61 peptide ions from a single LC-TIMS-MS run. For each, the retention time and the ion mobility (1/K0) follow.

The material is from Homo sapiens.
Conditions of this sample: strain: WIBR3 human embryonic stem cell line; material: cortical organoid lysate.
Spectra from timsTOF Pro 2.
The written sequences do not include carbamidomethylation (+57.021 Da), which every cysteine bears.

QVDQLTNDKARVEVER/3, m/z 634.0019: 22.1 min, 1/K0 0.871
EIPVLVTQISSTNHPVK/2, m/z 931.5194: 50.6 min, 1/K0 1.145
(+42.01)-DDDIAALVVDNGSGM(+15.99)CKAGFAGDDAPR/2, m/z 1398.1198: 66.4 min, 1/K0 1.294
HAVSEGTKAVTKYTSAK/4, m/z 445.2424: 18.0 min, 1/K0 0.756
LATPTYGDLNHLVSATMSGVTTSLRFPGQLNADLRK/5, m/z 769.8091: 97.1 min, 1/K0 0.983
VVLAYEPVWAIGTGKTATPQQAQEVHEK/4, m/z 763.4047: 56.1 min, 1/K0 0.995
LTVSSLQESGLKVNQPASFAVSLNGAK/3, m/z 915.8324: 62.2 min, 1/K0 0.973
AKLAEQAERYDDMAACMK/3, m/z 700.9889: 38.9 min, 1/K0 0.861
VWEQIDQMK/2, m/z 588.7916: 39.0 min, 1/K0 0.880
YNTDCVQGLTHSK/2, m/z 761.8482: 21.4 min, 1/K0 0.983
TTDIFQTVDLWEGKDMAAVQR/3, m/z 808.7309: 72.8 min, 1/K0 0.924
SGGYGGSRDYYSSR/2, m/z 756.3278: 11.6 min, 1/K0 0.956
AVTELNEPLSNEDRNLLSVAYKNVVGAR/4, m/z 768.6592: 69.1 min, 1/K0 0.942
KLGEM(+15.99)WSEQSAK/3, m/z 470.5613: 15.7 min, 1/K0 0.706
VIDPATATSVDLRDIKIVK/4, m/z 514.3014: 57.3 min, 1/K0 0.789
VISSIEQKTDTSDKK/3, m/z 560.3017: 9.7 min, 1/K0 0.790
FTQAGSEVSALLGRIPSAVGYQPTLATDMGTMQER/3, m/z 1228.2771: 84.1 min, 1/K0 1.107
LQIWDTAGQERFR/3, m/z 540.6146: 47.0 min, 1/K0 0.797
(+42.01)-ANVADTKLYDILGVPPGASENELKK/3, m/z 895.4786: 68.8 min, 1/K0 1.126
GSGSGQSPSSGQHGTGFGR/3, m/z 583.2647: 7.6 min, 1/K0 0.774
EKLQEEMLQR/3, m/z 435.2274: 23.2 min, 1/K0 0.711
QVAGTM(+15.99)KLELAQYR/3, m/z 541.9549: 31.5 min, 1/K0 0.777
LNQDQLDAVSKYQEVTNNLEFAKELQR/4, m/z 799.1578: 64.6 min, 1/K0 0.914
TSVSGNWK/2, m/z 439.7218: 11.3 min, 1/K0 0.731
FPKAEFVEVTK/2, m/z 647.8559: 38.8 min, 1/K0 0.917
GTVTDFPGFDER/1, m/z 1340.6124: 49.3 min, 1/K0 1.539
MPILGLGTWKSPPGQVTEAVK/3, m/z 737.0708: 63.1 min, 1/K0 0.891
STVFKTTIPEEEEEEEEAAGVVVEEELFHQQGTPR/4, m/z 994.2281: 80.1 min, 1/K0 1.074
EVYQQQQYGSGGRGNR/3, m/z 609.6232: 9.2 min, 1/K0 0.847
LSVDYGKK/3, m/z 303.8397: 10.4 min, 1/K0 0.654
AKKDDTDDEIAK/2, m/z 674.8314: 0.4 min, 1/K0 0.910
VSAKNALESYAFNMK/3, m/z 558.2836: 48.6 min, 1/K0 0.838
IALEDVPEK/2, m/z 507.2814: 32.7 min, 1/K0 0.836
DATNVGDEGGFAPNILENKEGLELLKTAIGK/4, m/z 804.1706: 81.9 min, 1/K0 0.984
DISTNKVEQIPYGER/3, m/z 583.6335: 36.9 min, 1/K0 0.781
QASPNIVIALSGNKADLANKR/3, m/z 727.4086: 43.8 min, 1/K0 0.969
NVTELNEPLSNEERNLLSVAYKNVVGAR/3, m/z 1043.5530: 76.6 min, 1/K0 1.148
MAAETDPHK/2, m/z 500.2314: 3.5 min, 1/K0 0.835
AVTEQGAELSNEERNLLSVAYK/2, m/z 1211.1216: 59.5 min, 1/K0 1.291
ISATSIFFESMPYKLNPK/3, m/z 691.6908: 71.1 min, 1/K0 0.835
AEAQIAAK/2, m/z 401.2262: 4.8 min, 1/K0 0.722
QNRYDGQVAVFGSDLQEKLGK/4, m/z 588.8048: 50.8 min, 1/K0 0.884
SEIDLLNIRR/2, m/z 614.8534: 45.6 min, 1/K0 0.911
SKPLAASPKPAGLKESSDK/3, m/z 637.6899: 11.5 min, 1/K0 0.918
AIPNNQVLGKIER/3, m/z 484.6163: 33.7 min, 1/K0 0.764
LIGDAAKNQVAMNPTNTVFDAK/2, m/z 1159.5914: 51.2 min, 1/K0 1.187
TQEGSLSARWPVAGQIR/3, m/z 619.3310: 45.0 min, 1/K0 0.814
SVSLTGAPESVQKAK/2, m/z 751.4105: 22.6 min, 1/K0 1.062
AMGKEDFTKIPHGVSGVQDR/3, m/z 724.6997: 35.0 min, 1/K0 0.874
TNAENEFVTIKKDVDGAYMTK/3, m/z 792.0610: 51.4 min, 1/K0 0.950
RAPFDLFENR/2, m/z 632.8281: 50.4 min, 1/K0 0.913
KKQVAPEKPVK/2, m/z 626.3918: 2.7 min, 1/K0 0.869
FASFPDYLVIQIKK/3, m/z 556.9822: 67.3 min, 1/K0 0.795
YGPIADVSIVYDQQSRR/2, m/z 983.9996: 50.9 min, 1/K0 1.192
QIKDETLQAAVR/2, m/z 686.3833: 23.2 min, 1/K0 0.950
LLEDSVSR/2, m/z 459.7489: 19.5 min, 1/K0 0.781
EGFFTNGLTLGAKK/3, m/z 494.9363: 50.1 min, 1/K0 0.751
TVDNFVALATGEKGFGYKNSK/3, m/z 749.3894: 52.6 min, 1/K0 0.984
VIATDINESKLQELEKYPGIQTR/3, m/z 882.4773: 55.1 min, 1/K0 1.054
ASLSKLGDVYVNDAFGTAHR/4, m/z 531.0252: 52.1 min, 1/K0 0.803
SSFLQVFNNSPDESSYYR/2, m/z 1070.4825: 64.6 min, 1/K0 1.135